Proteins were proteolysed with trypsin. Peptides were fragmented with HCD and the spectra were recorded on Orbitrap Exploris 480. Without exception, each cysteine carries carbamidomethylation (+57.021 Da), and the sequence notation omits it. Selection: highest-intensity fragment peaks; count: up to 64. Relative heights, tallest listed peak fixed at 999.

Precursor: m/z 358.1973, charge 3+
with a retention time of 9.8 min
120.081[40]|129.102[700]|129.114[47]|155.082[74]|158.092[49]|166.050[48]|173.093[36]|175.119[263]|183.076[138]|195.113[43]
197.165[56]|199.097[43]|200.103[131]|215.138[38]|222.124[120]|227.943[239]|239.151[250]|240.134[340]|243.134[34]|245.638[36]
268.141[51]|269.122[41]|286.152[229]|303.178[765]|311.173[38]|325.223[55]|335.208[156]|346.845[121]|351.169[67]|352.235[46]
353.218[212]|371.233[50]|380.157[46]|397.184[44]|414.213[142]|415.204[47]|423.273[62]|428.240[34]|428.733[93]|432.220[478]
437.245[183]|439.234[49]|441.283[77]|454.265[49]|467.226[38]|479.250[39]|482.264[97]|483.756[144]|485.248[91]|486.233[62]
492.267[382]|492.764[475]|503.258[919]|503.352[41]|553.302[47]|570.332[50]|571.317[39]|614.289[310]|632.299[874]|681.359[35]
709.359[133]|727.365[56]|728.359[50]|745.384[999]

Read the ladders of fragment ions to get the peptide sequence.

The precursor's neutral mass is 1071.570 Da, given m/z 358.1973 and charge 3+.

y series, read from the C-terminus, beginning at water plus a proton (19.018):
y1 175.119: +156.101 = R
y2 303.178: +128.059 = Q
y3 432.220: +129.042 = E
y4 503.258: +71.038 = A
y5 632.299: +129.041 = E
y6 745.384: +113.085 = L/I
Intact peptide (MH+) less the final y ion: 327.19 = residues left unassigned

The b ladder begins at 1.007 (a proton) and is read from the N-terminus:
b2 200.103: +199.096 = a mass that would fit A + Q
b4 441.283: +241.180 = a mass that would fit K + L/I

b 200.103 plus y 745.384 differs from the neutral mass plus two protons by 128.10 = K

The steps fix [199.096]KLEAEQR, where a mass stands for residues that they leave open. Leu and Ile weigh the same, so both are written L.

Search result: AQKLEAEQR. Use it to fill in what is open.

199.096 = AQ (calculated 199.096)
Its calculated mass is 1071.567 Da, and the precursor gives 1071.570.

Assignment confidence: firm
Ions assigned:
- y1, 175.119
- y2, 303.178
- y3, 432.220
- y4, 503.258
- y5, 632.299
- y6, 745.384
- y7²⁺, 437.245
- b2, 200.103
- b4, 441.283
- y1-NH3, 158.092
- y2-NH3, 286.152
- y3-H2O, 414.213
- y4-H2O, 485.248
- y4-NH3, 486.233
- y5-H2O, 614.289
- y6-NH3, 728.359
- y7-H2O²⁺, 428.240
- y7-NH3²⁺, 428.733
- y8-H2O²⁺, 492.267
- y8-NH3²⁺, 492.764
- b2-NH3, 183.076
- b3-NH3, 311.173
- b4-H2O, 423.273
- b5-NH3, 553.302
- internal LE-CO, 215.138
- internal LE, 243.134
- imm. R, 129.114